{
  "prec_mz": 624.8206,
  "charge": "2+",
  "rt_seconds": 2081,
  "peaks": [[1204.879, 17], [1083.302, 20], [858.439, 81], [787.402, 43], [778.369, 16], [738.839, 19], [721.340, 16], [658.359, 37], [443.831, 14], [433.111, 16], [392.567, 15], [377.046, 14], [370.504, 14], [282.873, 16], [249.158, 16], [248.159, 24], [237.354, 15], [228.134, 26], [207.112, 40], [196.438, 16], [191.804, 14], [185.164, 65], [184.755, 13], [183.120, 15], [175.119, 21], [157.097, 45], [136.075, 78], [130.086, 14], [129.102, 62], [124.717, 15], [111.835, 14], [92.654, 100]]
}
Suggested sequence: GVAYAEGQNLAR [very strong, 99%]
PTMs: none
Formula: C53H85N17O18
Mass error: +0.6 ppm
Explained intensity: 42%
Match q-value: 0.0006
Measured neutral mass: 1247.627 Da
Peaks accounted for:
y1	175.119
y6	658.359
y7	787.402
y8	858.439
b2	157.097
b3	228.134
a2	129.102
immonium Y	136.075

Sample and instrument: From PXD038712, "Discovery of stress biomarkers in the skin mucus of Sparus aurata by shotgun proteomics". In terms of species, the sample is from Sparus aurata. The digest was prepared with trypsin. Mass spectrometer: Q Exactive.